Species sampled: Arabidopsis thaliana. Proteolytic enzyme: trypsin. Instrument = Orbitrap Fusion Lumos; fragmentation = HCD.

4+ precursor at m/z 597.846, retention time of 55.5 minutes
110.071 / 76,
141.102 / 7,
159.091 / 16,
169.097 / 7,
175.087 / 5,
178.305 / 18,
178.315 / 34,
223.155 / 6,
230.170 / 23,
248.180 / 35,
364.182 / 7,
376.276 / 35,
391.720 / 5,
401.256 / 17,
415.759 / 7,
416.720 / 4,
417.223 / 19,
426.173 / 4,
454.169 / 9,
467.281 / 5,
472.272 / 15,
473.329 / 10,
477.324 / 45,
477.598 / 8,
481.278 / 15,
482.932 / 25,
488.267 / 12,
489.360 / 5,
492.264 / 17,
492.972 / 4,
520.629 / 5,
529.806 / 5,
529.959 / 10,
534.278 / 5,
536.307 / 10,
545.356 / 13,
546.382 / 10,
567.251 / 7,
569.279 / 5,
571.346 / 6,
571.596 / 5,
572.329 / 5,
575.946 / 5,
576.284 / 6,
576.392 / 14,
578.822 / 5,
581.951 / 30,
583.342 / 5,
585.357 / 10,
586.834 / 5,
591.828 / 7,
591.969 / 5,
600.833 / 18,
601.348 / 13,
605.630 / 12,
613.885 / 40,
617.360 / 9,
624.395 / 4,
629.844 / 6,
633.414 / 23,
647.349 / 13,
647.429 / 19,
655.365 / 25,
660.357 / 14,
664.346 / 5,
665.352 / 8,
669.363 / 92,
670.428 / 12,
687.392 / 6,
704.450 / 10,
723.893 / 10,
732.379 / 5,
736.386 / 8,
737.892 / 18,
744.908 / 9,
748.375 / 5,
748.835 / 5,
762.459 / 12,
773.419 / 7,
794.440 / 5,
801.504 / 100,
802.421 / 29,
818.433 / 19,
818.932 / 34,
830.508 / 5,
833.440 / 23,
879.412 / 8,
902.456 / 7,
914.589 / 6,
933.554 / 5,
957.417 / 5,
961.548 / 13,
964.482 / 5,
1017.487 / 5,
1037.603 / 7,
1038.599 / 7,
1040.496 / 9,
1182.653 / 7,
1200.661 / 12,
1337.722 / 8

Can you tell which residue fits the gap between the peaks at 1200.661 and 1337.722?
Between the peaks lies a gap of 137.061, matching histidine (H), for which the residue mass is 137.059.

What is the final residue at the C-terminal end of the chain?
Lysine, K.

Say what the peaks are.
imm H	110.071
cleaved tag	230.170
y1	376.276
b5^2	391.720
y6^2	401.256
y2	489.360
b11^3	492.264
b12^3	529.959
y3	546.382
b9-H2O^2	591.828
b9^2	600.833
y4	633.414
b10-H2O^2	660.357
b10^2	669.363
y5	704.450
b11^2	737.892
b12^2	794.440
y6	801.504
y7	914.589
b9-H2O	1182.653
b9	1200.661
b10	1337.722

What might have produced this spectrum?
[TMT6plex]-SPRPDVAFTHHLPASGLK[TMT6plex]
ID confidence: 0.99
Another precursor seems to contribute: [TMT6plex]-TRFPVMPAEC[Carbamidomethyl]K[TMT6plex] [z=3] - y2 536.307, y3 665.352, y4 736.386, b5 830.508, y5 833.440, b6 961.548, y6 964.482